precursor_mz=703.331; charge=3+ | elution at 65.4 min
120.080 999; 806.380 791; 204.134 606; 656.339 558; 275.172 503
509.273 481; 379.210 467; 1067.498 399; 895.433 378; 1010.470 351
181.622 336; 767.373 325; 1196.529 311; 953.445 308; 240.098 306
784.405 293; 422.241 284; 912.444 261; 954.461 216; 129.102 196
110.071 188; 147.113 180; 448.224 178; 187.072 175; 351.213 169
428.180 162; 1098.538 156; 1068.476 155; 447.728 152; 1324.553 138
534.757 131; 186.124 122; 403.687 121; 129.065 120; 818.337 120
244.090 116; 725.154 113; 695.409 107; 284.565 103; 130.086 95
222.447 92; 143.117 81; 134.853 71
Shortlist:
1. AVAHPASGDFGGEQQFSFAGK - 99%
Modified residues: none
Chemical formula: C94H134N26O30
Theoretical neutral mass: 2106.9759 Da
Share of listed intensity explained: 82%
Bond coverage: 13 of 20
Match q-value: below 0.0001
Observed mass: 2106.971 Da
Order not shown by the fragments: A1-H4, P5-D9
Identified fragments: y1 147.113 | y2 204.134 | y3 275.172 | y4 422.241 | y5 509.273 | y6 656.339 | y7 784.405 | y8 912.444 | y10 1098.538 | b4 379.210 | b9 806.380 | b9^2 403.687 | b10 953.445 | b11 1010.470 | b12 1067.498 | b13 1196.529 | y1-18 129.102 | y1-17 130.086 | y2-18 186.124 | y7-17 767.373 | y8-17 895.433 | y8-18^2 447.728 | y8-17^2 448.224 | a2 143.117 | a4 351.213 | internal AG 129.065 | internal GE 187.072 | internal PASGD 428.180 | immonium H 110.071 | immonium F 120.080

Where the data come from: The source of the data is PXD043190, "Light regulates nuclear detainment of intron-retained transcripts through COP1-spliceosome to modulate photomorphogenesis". Source organism: Arabidopsis thaliana. Digestion of the proteins employed trypsin. Fragmentation was carried out by HCD, with Orbitrap Fusion as the instrument.